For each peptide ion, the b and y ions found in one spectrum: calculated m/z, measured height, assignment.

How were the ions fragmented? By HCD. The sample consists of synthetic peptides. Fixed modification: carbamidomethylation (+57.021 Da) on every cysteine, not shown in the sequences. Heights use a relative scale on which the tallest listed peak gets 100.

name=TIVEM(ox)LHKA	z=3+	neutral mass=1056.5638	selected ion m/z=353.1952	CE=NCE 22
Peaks
mz:215.139, RelativeIntensity:11, annotation:b2
mz:218.150, RelativeIntensity:5, annotation:y2
mz:308.168, RelativeIntensity:2, annotation:y5++
mz:355.209, RelativeIntensity:4, annotation:y3
mz:372.689, RelativeIntensity:8, annotation:y6++
mz:422.223, RelativeIntensity:100, annotation:y7++
mz:468.293, RelativeIntensity:2, annotation:y4
mz:478.765, RelativeIntensity:13, annotation:y8++
mz:615.328, RelativeIntensity:11, annotation:y5
mz:744.371, RelativeIntensity:12, annotation:y6
mz:843.439, RelativeIntensity:2, annotation:y7
END

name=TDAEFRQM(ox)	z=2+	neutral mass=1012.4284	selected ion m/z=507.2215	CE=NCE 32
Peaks
mz:166.053, RelativeIntensity:5, annotation:y1
mz:217.082, RelativeIntensity:100, annotation:b2
mz:288.119, RelativeIntensity:27, annotation:b3
mz:294.112, RelativeIntensity:6, annotation:y2
mz:450.213, RelativeIntensity:20, annotation:y3
mz:597.281, RelativeIntensity:93, annotation:y4
mz:720.331, RelativeIntensity:7, annotation:b6
mz:726.324, RelativeIntensity:56, annotation:y5
mz:797.361, RelativeIntensity:85, annotation:y6
mz:848.390, RelativeIntensity:18, annotation:b7
mz:912.388, RelativeIntensity:20, annotation:y7
END

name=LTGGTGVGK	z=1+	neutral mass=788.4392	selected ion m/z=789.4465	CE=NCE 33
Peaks
mz:147.113, RelativeIntensity:8, annotation:y1
mz:204.134, RelativeIntensity:67, annotation:y2
mz:215.139, RelativeIntensity:13, annotation:b2
mz:272.160, RelativeIntensity:5, annotation:b3
mz:303.203, RelativeIntensity:39, annotation:y3
mz:329.182, RelativeIntensity:7, annotation:b4
mz:360.224, RelativeIntensity:94, annotation:y4
mz:430.230, RelativeIntensity:6, annotation:b5
mz:461.272, RelativeIntensity:40, annotation:y5
mz:487.251, RelativeIntensity:29, annotation:b6
mz:518.293, RelativeIntensity:32, annotation:y6
mz:575.315, RelativeIntensity:100, annotation:y7
mz:586.320, RelativeIntensity:27, annotation:b7
mz:643.341, RelativeIntensity:10, annotation:b8
mz:676.362, RelativeIntensity:49, annotation:y8
END

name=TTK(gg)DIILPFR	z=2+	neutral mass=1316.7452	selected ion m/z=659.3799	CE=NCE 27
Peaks
mz:175.119, RelativeIntensity:8, annotation:y1
mz:203.103, RelativeIntensity:6, annotation:b2
mz:419.240, RelativeIntensity:100, annotation:y3
mz:445.241, RelativeIntensity:14, annotation:b3
mz:532.324, RelativeIntensity:50, annotation:y4
mz:558.332, RelativeIntensity:52, annotation:y8++
mz:560.267, RelativeIntensity:13, annotation:b4
mz:608.856, RelativeIntensity:18, annotation:y9++
mz:645.408, RelativeIntensity:58, annotation:y5
mz:673.352, RelativeIntensity:19, annotation:b5
mz:758.492, RelativeIntensity:27, annotation:y6
mz:786.436, RelativeIntensity:27, annotation:b6
mz:873.519, RelativeIntensity:68, annotation:y7
mz:899.520, RelativeIntensity:32, annotation:b7
mz:1115.657, RelativeIntensity:25, annotation:y8
END

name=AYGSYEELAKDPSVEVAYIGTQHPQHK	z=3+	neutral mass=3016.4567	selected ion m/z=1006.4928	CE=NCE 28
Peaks
mz:147.113, RelativeIntensity:10, annotation:y1
mz:235.108, RelativeIntensity:10, annotation:b2
mz:284.172, RelativeIntensity:20, annotation:y2
mz:292.129, RelativeIntensity:7, annotation:b3
mz:379.161, RelativeIntensity:13, annotation:b4
mz:412.230, RelativeIntensity:7, annotation:y3
mz:466.738, RelativeIntensity:13, annotation:y8++
mz:509.283, RelativeIntensity:83, annotation:y4
mz:523.281, RelativeIntensity:17, annotation:y9++
mz:542.225, RelativeIntensity:10, annotation:b5
mz:604.812, RelativeIntensity:20, annotation:y10++
mz:640.331, RelativeIntensity:10, annotation:y11++
mz:646.342, RelativeIntensity:23, annotation:y5
mz:671.267, RelativeIntensity:13, annotation:b6
mz:689.865, RelativeIntensity:13, annotation:y12++
mz:754.386, RelativeIntensity:10, annotation:y13++
mz:800.310, RelativeIntensity:17, annotation:b7
mz:803.920, RelativeIntensity:7, annotation:y14++
mz:820.378, RelativeIntensity:40, annotation:b15++
mz:869.912, RelativeIntensity:23, annotation:b16++
mz:875.448, RelativeIntensity:20, annotation:y7
mz:895.963, RelativeIntensity:27, annotation:y16++
mz:905.431, RelativeIntensity:17, annotation:b17++
mz:913.394, RelativeIntensity:10, annotation:b8
mz:932.470, RelativeIntensity:100, annotation:y8
mz:953.476, RelativeIntensity:13, annotation:y17++
mz:984.431, RelativeIntensity:13, annotation:b9
mz:1017.524, RelativeIntensity:17, annotation:y18++
mz:1045.554, RelativeIntensity:47, annotation:y9
mz:1053.042, RelativeIntensity:20, annotation:y19++
mz:1109.584, RelativeIntensity:10, annotation:y20++
mz:1112.526, RelativeIntensity:7, annotation:b10
mz:1208.617, RelativeIntensity:50, annotation:y10
mz:1227.553, RelativeIntensity:33, annotation:b11
mz:1238.627, RelativeIntensity:7, annotation:y22++
mz:1255.098, RelativeIntensity:7, annotation:b23++
mz:1279.654, RelativeIntensity:50, annotation:y11
mz:1367.653, RelativeIntensity:7, annotation:b25++
mz:1378.723, RelativeIntensity:10, annotation:y12
mz:1507.765, RelativeIntensity:17, annotation:y13
mz:1639.749, RelativeIntensity:7, annotation:b15
mz:1790.918, RelativeIntensity:10, annotation:y16
END

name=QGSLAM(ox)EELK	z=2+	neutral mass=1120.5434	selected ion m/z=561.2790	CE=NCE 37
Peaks
mz:147.113, RelativeIntensity:67, annotation:y1
mz:186.087, RelativeIntensity:21, annotation:b2
mz:260.197, RelativeIntensity:74, annotation:y2
mz:273.119, RelativeIntensity:12, annotation:b3
mz:333.162, RelativeIntensity:2, annotation:y5++
mz:368.681, RelativeIntensity:3, annotation:y6++
mz:389.239, RelativeIntensity:22, annotation:y3
mz:425.223, RelativeIntensity:3, annotation:y7++
mz:518.282, RelativeIntensity:39, annotation:y4
mz:665.317, RelativeIntensity:56, annotation:y5
mz:733.319, RelativeIntensity:1, annotation:b7
mz:736.355, RelativeIntensity:100, annotation:y6
mz:849.439, RelativeIntensity:13, annotation:y7
mz:936.471, RelativeIntensity:12, annotation:y8
mz:993.492, RelativeIntensity:12, annotation:y9
END

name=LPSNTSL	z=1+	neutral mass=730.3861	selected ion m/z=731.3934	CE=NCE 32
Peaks
mz:132.102, RelativeIntensity:2, annotation:y1
mz:211.144, RelativeIntensity:39, annotation:b2
mz:219.134, RelativeIntensity:9, annotation:y2
mz:298.176, RelativeIntensity:19, annotation:b3
mz:320.182, RelativeIntensity:8, annotation:y3
mz:412.219, RelativeIntensity:41, annotation:b4
mz:434.225, RelativeIntensity:6, annotation:y4
mz:513.267, RelativeIntensity:41, annotation:b5
mz:521.257, RelativeIntensity:6, annotation:y5
mz:600.299, RelativeIntensity:36, annotation:b6
mz:618.309, RelativeIntensity:100, annotation:y6
END

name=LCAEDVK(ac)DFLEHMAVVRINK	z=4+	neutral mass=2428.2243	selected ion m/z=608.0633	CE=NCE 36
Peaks
mz:147.113, RelativeIntensity:16, annotation:y1
mz:261.156, RelativeIntensity:14, annotation:y2
mz:274.122, RelativeIntensity:64, annotation:b2
mz:345.159, RelativeIntensity:13, annotation:b3
mz:530.341, RelativeIntensity:19, annotation:y4
mz:534.311, RelativeIntensity:58, annotation:y9++
mz:581.319, RelativeIntensity:15, annotation:y14+++
mz:589.229, RelativeIntensity:21, annotation:b5
mz:598.832, RelativeIntensity:27, annotation:y10++
mz:629.409, RelativeIntensity:34, annotation:y5
mz:655.374, RelativeIntensity:27, annotation:y11++
mz:688.297, RelativeIntensity:16, annotation:b6
mz:728.478, RelativeIntensity:36, annotation:y6
mz:728.908, RelativeIntensity:40, annotation:y12++
mz:786.422, RelativeIntensity:75, annotation:y13++
mz:799.515, RelativeIntensity:100, annotation:y7
mz:871.475, RelativeIntensity:70, annotation:y14++
mz:921.009, RelativeIntensity:14, annotation:y15++
mz:930.555, RelativeIntensity:86, annotation:y8
mz:978.522, RelativeIntensity:26, annotation:y16++
mz:1043.043, RelativeIntensity:14, annotation:y17++
mz:1067.614, RelativeIntensity:56, annotation:y9
mz:1196.657, RelativeIntensity:34, annotation:y10
mz:1309.741, RelativeIntensity:6, annotation:y11
END

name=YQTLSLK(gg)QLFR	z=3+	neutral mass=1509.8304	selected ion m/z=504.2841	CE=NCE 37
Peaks
mz:175.119, RelativeIntensity:37, annotation:y1
mz:292.129, RelativeIntensity:29, annotation:b2
mz:322.187, RelativeIntensity:46, annotation:y2
mz:393.177, RelativeIntensity:8, annotation:b3
mz:403.238, RelativeIntensity:8, annotation:y5++
mz:435.271, RelativeIntensity:54, annotation:y3
mz:459.780, RelativeIntensity:5, annotation:y6++
mz:503.296, RelativeIntensity:4, annotation:y7++
mz:559.838, RelativeIntensity:1, annotation:y8++
mz:563.330, RelativeIntensity:100, annotation:y4
mz:674.391, RelativeIntensity:1, annotation:y10++
mz:706.377, RelativeIntensity:2, annotation:b6
mz:805.468, RelativeIntensity:54, annotation:y5
mz:918.552, RelativeIntensity:20, annotation:y6
mz:1005.584, RelativeIntensity:64, annotation:y7
mz:1118.668, RelativeIntensity:9, annotation:y8
mz:1219.716, RelativeIntensity:1, annotation:y9
END

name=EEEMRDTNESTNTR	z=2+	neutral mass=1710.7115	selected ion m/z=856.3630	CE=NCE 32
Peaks
mz:175.119, RelativeIntensity:37, annotation:y1
mz:259.092, RelativeIntensity:22, annotation:b2
mz:276.167, RelativeIntensity:33, annotation:y2
mz:388.135, RelativeIntensity:20, annotation:b3
mz:390.210, RelativeIntensity:4, annotation:y3
mz:491.257, RelativeIntensity:7, annotation:y4
mz:578.289, RelativeIntensity:59, annotation:y5
mz:662.799, RelativeIntensity:100, annotation:y11++
mz:675.277, RelativeIntensity:15, annotation:b5
mz:707.332, RelativeIntensity:15, annotation:y6
mz:727.320, RelativeIntensity:41, annotation:y12++
mz:790.304, RelativeIntensity:37, annotation:b6
mz:791.842, RelativeIntensity:39, annotation:y13++
mz:821.375, RelativeIntensity:15, annotation:y7
mz:922.422, RelativeIntensity:59, annotation:y8
mz:1037.449, RelativeIntensity:48, annotation:y9
mz:1134.437, RelativeIntensity:33, annotation:b9
mz:1221.469, RelativeIntensity:13, annotation:b10
mz:1322.516, RelativeIntensity:7, annotation:b11
mz:1436.559, RelativeIntensity:9, annotation:b12
mz:1537.607, RelativeIntensity:4, annotation:b13
END

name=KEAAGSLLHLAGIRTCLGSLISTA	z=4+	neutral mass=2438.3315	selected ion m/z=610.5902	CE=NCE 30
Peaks
mz:191.103, RelativeIntensity:51, annotation:y2
mz:258.145, RelativeIntensity:2, annotation:b2
mz:278.135, RelativeIntensity:14, annotation:y3
mz:454.253, RelativeIntensity:24, annotation:b9++
mz:510.795, RelativeIntensity:16, annotation:b10++
mz:546.314, RelativeIntensity:13, annotation:b11++
mz:560.307, RelativeIntensity:6, annotation:b16+++
mz:574.825, RelativeIntensity:3, annotation:b12++
mz:598.001, RelativeIntensity:3, annotation:b17+++
mz:617.009, RelativeIntensity:14, annotation:b18+++
mz:631.367, RelativeIntensity:6, annotation:b13++
mz:646.019, RelativeIntensity:100, annotation:b19+++
mz:646.356, RelativeIntensity:98, annotation:y12++
mz:683.714, RelativeIntensity:38, annotation:b20+++
mz:721.409, RelativeIntensity:10, annotation:b21+++
mz:750.419, RelativeIntensity:14, annotation:b22+++
mz:770.441, RelativeIntensity:10, annotation:b8
mz:835.456, RelativeIntensity:3, annotation:y16++
mz:896.499, RelativeIntensity:8, annotation:b17++
mz:907.500, RelativeIntensity:3, annotation:b9
mz:925.009, RelativeIntensity:5, annotation:b18++
mz:968.525, RelativeIntensity:40, annotation:b19++
mz:1025.067, RelativeIntensity:44, annotation:b20++
END

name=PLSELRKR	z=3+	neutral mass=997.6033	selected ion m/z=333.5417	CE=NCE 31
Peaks
mz:175.119, RelativeIntensity:32, annotation:y1
mz:211.144, RelativeIntensity:3, annotation:b2
mz:286.703, RelativeIntensity:27, annotation:y4++
mz:303.214, RelativeIntensity:4, annotation:y2
mz:351.224, RelativeIntensity:3, annotation:y5++
mz:394.741, RelativeIntensity:64, annotation:y6++
mz:451.283, RelativeIntensity:100, annotation:y7++
mz:788.474, RelativeIntensity:2, annotation:y6
END

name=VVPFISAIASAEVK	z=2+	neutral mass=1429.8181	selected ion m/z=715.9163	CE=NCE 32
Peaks
mz:147.113, RelativeIntensity:15, annotation:y1
mz:199.144, RelativeIntensity:17, annotation:b2
mz:246.181, RelativeIntensity:15, annotation:y2
mz:296.197, RelativeIntensity:4, annotation:b3
mz:359.211, RelativeIntensity:4, annotation:y7++
mz:375.224, RelativeIntensity:6, annotation:y3
mz:443.265, RelativeIntensity:1, annotation:b4
mz:446.261, RelativeIntensity:10, annotation:y4
mz:533.293, RelativeIntensity:19, annotation:y5
mz:556.349, RelativeIntensity:1, annotation:b5
mz:604.330, RelativeIntensity:36, annotation:y6
mz:616.848, RelativeIntensity:57, annotation:y12++
mz:666.382, RelativeIntensity:3, annotation:y13++
mz:717.414, RelativeIntensity:27, annotation:y7
mz:788.451, RelativeIntensity:29, annotation:y8
mz:875.483, RelativeIntensity:100, annotation:y9
mz:988.567, RelativeIntensity:79, annotation:y10
mz:1135.636, RelativeIntensity:27, annotation:y11
mz:1232.688, RelativeIntensity:39, annotation:y12
END